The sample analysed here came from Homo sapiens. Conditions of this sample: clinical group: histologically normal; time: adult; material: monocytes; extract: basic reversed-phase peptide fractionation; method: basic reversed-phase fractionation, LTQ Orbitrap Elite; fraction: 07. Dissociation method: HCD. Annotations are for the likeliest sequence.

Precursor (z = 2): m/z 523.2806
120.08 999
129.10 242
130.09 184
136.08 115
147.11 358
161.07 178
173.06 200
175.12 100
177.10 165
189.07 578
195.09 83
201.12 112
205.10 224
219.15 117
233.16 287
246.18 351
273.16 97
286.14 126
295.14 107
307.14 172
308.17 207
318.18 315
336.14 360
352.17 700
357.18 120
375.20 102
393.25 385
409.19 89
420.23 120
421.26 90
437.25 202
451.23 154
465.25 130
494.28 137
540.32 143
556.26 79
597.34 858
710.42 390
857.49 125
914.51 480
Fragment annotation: {"imm(F)": 120.08, "y5": 597.34, "int. GFF": 352.17, "b2": 189.07, "y8": 914.51, "y6": 710.42, "y3": 393.25, "b3": 336.14, "y1": 147.11, "y2": 246.18, "int. GFI": 318.18, "y1-H2O": 129.10, "int. GF": 205.10, "y1-NH3": 130.09, "a2": 161.07, "int. GF-CO": 177.10, "int. GFFV": 451.23, "y4": 540.32, "int. FIGF": 465.25, "y7": 857.49, "int. FF": 295.14, "int. GFIG": 375.20}
Candidate: MGFIGFFVK 99%
PTMs: none
Theoretical neutral mass: 1044.5467 Da
From protein: Protein transport protein Sec61 subunit gamma (SEC61G, P60059)
Position in protein: 47-55
Precursor neutral mass: 1044.547 Da
Residues the ladder does not order: none